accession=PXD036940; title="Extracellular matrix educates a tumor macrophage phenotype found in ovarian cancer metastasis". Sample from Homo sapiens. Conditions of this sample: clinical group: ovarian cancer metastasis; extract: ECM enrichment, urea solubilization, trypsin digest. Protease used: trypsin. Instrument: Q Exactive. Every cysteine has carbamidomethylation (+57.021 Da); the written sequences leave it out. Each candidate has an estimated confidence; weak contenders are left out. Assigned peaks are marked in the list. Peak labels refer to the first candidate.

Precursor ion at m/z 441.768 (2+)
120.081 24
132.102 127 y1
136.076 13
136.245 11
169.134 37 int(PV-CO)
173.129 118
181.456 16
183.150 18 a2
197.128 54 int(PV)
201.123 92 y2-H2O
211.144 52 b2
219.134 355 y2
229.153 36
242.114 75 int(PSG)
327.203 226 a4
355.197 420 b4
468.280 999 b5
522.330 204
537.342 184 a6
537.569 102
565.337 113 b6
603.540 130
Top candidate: LPSGLPVSL
Confidence: 99%
Calculated mass: 881.5222 Da
Intensity explained: 81%
Bonds covered: 6 of 8
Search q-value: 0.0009
Source protein: Lumican (LUM, P51884)
Position in protein: 199-207
Species: Homo sapiens